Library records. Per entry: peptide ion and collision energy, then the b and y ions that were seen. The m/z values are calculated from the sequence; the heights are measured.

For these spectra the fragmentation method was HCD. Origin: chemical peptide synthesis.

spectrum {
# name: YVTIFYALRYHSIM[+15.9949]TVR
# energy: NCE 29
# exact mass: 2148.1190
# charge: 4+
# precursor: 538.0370
# mass,rel. int.,assignment
175.119,30,y1
263.139,180,b2
318.181,10,y5(2+)
364.187,20,b3
375.235,10,y3
430.226,10,y7(2+)
509.270,30,y12(3+)
522.270,70,y4
558.292,320,y13(3+)
589.809,30,y9(2+)
595.987,140,y14(3+)
624.339,30,b5
629.670,569,y15(3+)
635.354,20,y5
646.351,70,y10(2+)
662.693,100,y16(3+)
681.869,170,y11(2+)
714.377,30,b11(2+)
722.387,50,y6
763.401,390,y12(2+)
836.935,999,y13(2+)
893.477,70,y14(2+)
944.001,10,y15(2+)
}

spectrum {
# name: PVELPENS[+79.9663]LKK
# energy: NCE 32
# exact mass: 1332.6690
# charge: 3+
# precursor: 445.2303
# mass,rel. int.,assignment
147.113,519,y1
197.128,769,b2
275.208,120,y2
326.171,839,b3
388.292,90,y3
439.255,999,b4
448.218,100,y7(2+)
536.308,90,b5
665.350,110,b6
895.428,130,y7
}

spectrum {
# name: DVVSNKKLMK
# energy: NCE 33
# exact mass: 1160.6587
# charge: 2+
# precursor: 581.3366
# mass,rel. int.,assignment
147.113,371,y1
215.103,999,b2
278.153,257,y2
314.171,200,b3
381.239,57,y6(2+)
391.237,114,y3
424.755,285,y7(2+)
474.289,970,y8(2+)
508.284,57,b9(2+)
519.332,171,y4
523.823,200,y9(2+)
647.427,114,y5
761.470,171,y6
771.436,86,b7
848.502,970,y7
884.520,171,b8
947.571,571,y8
1015.560,171,b9
}

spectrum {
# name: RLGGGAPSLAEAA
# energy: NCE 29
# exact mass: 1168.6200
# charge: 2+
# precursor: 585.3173
# mass,rel. int.,assignment
161.092,360,y2
290.135,70,y3
305.177,30,b7(2+)
348.693,70,b8(2+)
361.172,30,y4
405.235,400,b9(2+)
440.754,999,b10(2+)
441.257,270,b5
505.275,470,b11(2+)
512.294,330,b6
540.793,120,b12(2+)
609.347,10,b7
658.341,50,y7
696.379,270,b8
809.463,559,b9
880.500,490,b10
1009.543,400,b11
}

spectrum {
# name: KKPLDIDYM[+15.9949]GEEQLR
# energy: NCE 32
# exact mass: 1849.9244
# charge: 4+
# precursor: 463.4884
# mass,rel. int.,assignment
129.102,240,b2(2+)
175.119,320,y1
257.197,50,b2
288.203,210,y2
291.684,20,b5(2+)
325.183,10,b8(3+)
348.226,10,b6(2+)
366.188,20,y6(2+)
374.195,20,b9(3+)
405.740,330,b7(2+)
416.262,390,y3
467.334,20,b4
487.271,370,b8(2+)
545.304,999,y4
560.789,40,b9(2+)
582.361,70,b5
589.300,50,b10(2+)
653.821,20,b11(2+)
674.347,130,y5
695.445,20,b6
718.342,20,b12(2+)
731.368,470,y6
810.472,170,b7
973.535,30,b8
}

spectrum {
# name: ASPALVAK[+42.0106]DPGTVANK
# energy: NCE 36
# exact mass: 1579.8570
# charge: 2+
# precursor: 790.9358
# mass,rel. int.,assignment
147.113,30,y1
256.129,200,b3
261.156,60,y2
327.166,230,b4
332.193,160,y3
431.261,60,y4
440.250,140,b5
539.319,50,b6
589.330,40,y6
686.383,999,y7
801.410,160,y8
971.516,100,y9
1042.553,290,y10
1141.621,120,y11
}

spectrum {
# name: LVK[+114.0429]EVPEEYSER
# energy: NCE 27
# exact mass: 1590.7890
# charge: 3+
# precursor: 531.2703
# mass,rel. int.,assignment
175.119,60,y1
213.160,110,b2
277.632,50,y4(2+)
304.162,40,y2
342.208,30,b5(2+)
390.734,50,b6(2+)
391.194,240,y3
455.201,999,y7(2+)
504.735,20,y8(2+)
554.257,470,y4
584.340,120,b4
683.299,509,y5
683.409,460,b5
690.326,140,y10(2+)
739.860,50,y11(2+)
812.342,330,y6
909.395,420,y7
1008.463,40,y8
1038.547,50,b8
}

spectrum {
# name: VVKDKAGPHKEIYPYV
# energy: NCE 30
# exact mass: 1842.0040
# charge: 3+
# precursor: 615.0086
# mass,rel. int.,assignment
118.086,313,y1
199.144,252,b2
281.150,262,y2
327.239,10,b3
378.202,736,y3
442.266,91,b4
456.247,40,y7(2+)
466.769,30,b9(2+)
530.817,40,b10(2+)
541.266,81,y4
595.338,81,b11(2+)
641.398,30,b6
651.880,202,b12(2+)
654.350,30,y5
698.420,30,b7
733.412,999,b13(2+)
758.893,61,y13(2+)
781.938,192,b14(2+)
822.941,353,y14(2+)
863.470,353,b15(2+)
872.475,81,y15(2+)
911.487,20,y7
932.531,30,b9
1465.816,10,b13
}

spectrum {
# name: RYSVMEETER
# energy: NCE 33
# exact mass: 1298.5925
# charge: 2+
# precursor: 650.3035
# mass,rel. int.,assignment
175.119,999,y1
405.209,333,y3
766.355,333,b6
895.398,333,b7
980.435,333,y8
1125.488,500,b9
1143.499,333,y9
}